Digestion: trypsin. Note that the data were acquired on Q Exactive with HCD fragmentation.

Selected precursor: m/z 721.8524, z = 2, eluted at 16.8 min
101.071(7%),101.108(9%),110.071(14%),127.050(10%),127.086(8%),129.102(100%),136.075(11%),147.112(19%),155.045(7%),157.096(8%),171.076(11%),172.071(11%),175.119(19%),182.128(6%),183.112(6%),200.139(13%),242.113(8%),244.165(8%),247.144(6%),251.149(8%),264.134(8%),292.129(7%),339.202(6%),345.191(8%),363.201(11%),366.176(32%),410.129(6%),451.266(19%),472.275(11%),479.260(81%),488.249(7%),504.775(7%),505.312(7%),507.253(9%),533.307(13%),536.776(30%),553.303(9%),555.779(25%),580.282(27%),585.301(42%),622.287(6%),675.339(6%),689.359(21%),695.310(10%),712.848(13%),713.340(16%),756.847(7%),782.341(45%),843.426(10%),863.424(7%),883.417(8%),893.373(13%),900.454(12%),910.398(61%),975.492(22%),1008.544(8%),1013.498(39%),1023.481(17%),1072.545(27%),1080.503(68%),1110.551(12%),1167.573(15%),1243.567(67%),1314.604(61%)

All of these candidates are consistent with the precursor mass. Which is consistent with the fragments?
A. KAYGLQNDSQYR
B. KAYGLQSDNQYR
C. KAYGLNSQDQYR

Answer: B

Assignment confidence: 0.99
Ions assigned:
101.071: imm. Q
101.108: a1
136.075: imm. Y
175.119: y1
182.128: b2-H2O
183.112: b2-NH3
200.139: b2
264.134: QY-CO internal
292.129: QY internal
345.191: b3-H2O
363.201: b3
505.312: a5
533.307: b5
580.282: y4
622.287: y10 2+
695.310: y5
712.848: precursor-H2O 2+
713.340: precursor-NH3 2+
782.341: y6
863.424: b8
893.373: y7-NH3
910.398: y7
1023.481: y8
1080.503: y9
1243.567: y10
1314.604: y11